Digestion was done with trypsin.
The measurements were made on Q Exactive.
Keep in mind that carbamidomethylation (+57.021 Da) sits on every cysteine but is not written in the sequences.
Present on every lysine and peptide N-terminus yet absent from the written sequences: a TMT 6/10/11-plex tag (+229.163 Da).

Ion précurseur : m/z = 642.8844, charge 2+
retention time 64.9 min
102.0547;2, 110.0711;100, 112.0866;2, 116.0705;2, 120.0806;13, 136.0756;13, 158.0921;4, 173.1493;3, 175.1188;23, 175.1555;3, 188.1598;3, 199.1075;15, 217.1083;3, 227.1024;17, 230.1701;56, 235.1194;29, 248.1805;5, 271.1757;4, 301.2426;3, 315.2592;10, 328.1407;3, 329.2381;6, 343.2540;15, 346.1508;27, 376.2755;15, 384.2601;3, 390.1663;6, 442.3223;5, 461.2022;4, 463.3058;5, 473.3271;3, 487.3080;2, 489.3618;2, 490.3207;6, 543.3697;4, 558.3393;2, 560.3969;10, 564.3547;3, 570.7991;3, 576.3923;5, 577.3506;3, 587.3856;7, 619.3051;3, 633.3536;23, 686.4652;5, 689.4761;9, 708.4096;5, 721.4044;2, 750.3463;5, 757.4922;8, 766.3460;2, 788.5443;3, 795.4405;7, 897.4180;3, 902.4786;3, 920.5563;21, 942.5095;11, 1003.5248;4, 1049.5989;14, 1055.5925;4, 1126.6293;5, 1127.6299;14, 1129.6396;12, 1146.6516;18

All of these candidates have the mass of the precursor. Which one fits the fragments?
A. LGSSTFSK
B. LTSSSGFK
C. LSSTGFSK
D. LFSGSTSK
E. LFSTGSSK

D: LFSGSTSK.

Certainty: high, 99%
Fragment annotation:
F immonium	120.0806
cleaved tag	230.1701
a1	315.2592
b1	343.2540
y1	376.2755
y2	463.3058
b2	490.3207
y3	564.3547
b3	577.3506
y5	708.4096
b5	721.4044
y6	795.4405
y7	942.5095